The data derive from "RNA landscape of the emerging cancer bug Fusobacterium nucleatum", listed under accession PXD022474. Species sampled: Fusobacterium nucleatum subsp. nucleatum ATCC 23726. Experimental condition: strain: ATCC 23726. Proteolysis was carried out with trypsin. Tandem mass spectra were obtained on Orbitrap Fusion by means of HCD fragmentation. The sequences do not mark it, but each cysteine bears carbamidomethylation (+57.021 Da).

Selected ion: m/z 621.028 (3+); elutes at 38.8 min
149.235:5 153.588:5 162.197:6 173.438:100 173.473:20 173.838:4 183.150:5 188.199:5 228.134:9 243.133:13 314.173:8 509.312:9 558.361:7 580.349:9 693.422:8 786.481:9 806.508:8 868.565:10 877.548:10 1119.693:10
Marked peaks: 509.312 is y4 | 580.349 is y5 | 693.422 is y6 | 806.508 is y7 | 877.548 is y8 | 1119.693 is y10 | 314.173 is LEA internal
Likeliest peptide: ESVLEAIELALLAAYKK
Estimated confidence: very likely
Calculated mass: 1860.0608 Da; Explained intensity: 24%; Bonds covered: 6 of 16; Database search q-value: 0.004; Source protein: Transcription termination/antitermination protein NusA (nusA, D5RDJ3); Location: 25-41; Precursor neutral mass: 1860.062 Da